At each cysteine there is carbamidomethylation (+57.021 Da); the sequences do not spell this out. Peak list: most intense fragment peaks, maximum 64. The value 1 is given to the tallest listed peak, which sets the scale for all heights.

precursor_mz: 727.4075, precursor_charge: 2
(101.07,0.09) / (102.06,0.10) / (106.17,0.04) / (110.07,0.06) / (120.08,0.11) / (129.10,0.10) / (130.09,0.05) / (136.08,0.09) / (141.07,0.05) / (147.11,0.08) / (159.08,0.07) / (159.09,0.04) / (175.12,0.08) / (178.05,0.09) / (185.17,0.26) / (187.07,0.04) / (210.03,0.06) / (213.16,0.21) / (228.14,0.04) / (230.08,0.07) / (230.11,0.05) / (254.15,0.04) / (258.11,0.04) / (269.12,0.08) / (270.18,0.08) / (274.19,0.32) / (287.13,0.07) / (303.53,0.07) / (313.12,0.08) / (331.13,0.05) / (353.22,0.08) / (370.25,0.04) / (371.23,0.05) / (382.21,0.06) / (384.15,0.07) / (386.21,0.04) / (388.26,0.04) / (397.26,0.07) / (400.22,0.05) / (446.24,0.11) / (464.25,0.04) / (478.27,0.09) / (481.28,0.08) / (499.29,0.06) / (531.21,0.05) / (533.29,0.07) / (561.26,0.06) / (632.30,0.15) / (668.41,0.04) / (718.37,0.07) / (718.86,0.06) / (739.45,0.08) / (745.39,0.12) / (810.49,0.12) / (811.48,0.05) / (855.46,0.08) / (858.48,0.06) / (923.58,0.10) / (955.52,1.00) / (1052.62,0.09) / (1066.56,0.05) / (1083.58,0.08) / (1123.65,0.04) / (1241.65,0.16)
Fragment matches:
175.12: y_1+ +R
274.19: y_2+ +V
446.24: y_4+ +GD
561.26: y_5+ +D
632.30: y_6+ +A
745.39: y_7+ +L
858.48: y_8+ +L
955.52: y_9+ +P
478.27: y_9++
1083.58: y_10+ +Q
1241.65: y_12+ +GT
213.16: b_2+ +VL
270.18: b_3+ +G
371.23: b_4+ +T
499.29: b_5+ +Q
1066.56: y_10-NH3+
533.29: y_10-H2O++
353.22: b_4-H2O+
481.28: b_5-H2O+
185.17: a_2+
141.07: internal GT-H2O
159.08: internal GT
187.07: internal AD
230.11: internal TQ
269.12: internal GTQ-H2O
287.13: internal GTQ
400.22: internal LGTQ
101.07: imm(Q)
Suggested sequence: VLGTQPLLADGDVR
Reliability: 0.99
Calculated monoisotopic mass: 1452.7936 Da
Precursor error: +4.7 ppm
Neutral mass: 1452.800 Da

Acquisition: The sample was sourced from Cohnella sp. Sample details: strain: 56 VKM B-36720; genome: JAZDQE000000000; material: culture supernatant (secretome); extract: in-gel tryptic digest. Enzymatic digestion was performed using trypsin. Spectra were recorded on Q Exactive HF using HCD fragmentation.